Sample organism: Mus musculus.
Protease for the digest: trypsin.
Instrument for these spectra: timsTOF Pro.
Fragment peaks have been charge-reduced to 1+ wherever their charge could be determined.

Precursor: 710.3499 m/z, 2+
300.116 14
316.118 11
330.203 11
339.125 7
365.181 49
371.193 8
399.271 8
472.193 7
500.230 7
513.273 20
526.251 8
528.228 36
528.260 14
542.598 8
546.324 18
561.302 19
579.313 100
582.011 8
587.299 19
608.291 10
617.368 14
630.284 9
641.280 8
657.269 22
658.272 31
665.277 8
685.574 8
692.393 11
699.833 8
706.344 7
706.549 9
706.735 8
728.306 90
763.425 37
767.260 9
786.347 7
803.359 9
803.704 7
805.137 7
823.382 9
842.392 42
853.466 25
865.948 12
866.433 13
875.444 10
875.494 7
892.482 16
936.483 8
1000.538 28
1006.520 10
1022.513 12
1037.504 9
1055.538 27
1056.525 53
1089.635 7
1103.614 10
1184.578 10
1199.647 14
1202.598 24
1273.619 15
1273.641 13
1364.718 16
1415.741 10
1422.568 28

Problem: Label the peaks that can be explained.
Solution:
  365.181 y3
  579.313 y4
  692.393 y5
  763.425 y6
  892.482 y7
  300.116 b3
  528.228 b5
  657.269 b6
  728.306 b7
  1055.538 b9
  528.260 b9²⁺
  1202.598 b10
  1273.641 b11
  561.302 y4-H2O
  875.444 y7-NH3
  1199.647 y10-H2O
  823.382 b8-H2O
  1037.504 b9-H2O
  1184.578 b10-H2O
  500.230 a5
  526.251 internal PVEEA
  546.324 internal AIK(hib)F

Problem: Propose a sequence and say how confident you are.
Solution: SDPVEEAIK(hib)FAQ
Chance of being right: 90%

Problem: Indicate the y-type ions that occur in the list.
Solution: y3, y4, y5, y6 and y7.